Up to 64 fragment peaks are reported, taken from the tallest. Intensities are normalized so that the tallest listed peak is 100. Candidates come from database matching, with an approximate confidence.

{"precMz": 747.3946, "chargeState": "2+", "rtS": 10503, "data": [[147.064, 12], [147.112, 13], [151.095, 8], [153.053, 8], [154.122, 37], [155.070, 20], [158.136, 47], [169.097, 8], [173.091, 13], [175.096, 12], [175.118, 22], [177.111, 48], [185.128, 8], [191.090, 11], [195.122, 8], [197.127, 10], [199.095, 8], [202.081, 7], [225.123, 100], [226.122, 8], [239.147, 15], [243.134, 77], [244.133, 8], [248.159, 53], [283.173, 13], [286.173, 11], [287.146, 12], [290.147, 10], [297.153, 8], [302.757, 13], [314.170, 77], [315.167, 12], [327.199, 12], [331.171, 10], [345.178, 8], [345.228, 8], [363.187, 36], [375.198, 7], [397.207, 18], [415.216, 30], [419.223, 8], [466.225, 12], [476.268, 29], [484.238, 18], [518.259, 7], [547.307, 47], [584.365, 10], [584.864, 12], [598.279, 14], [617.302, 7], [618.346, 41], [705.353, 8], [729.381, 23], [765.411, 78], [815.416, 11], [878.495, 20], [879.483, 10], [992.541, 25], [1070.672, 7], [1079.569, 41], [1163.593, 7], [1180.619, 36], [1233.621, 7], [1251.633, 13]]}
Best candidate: (ac)-SLATSNIFAALDTK [0.99]
Modifications: acetylation on the N-terminus
Molecular formula: C66H108N16O23
Calculated monoisotopic mass: 1492.7773 Da
Backbone bonds with an ion: 12 of 13
Source protein: Uncharacterized protein (CHLRE_12g507150v5, A0A2K3D2W6)
Peaks accounted for: {"147.11": "y1", "248.16": "y2", "363.19": "y3", "476.27": "y4", "547.31": "y5", "618.35": "y6", "765.41": "y7", "878.50": "y8", "992.54": "y9", "1079.57": "y10", "1180.62": "y11", "243.13": "b2", "314.17": "b3", "415.22": "b4", "729.38": "b7", "345.18": "y3-H2O", "1163.59": "y11-NH3", "225.12": "b2-H2O", "397.21": "b4-H2O", "484.24": "b5-H2O", "598.28": "b6-H2O", "286.17": "a3", "173.09": "int(AT)", "185.13": "int(LA)", "202.08": "int(SN)", "290.15": "int(FAA)", "297.15": "int(SNI-H2O)", "315.17": "int(SNI)", "375.20": "int(NIF)"}

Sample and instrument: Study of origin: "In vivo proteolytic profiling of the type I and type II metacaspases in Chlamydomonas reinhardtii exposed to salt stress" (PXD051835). The sample derives from Chlamydomonas reinhardtii. Sample conditions: material: cells; extract: N-terminal peptides enriched by strong cation exchange; mix: wild type (light label) and metacaspase mutant (heavy label). Digestion protease: trypsin. Acquisition details: instrument Q Exactive HF, fragmentation HCD.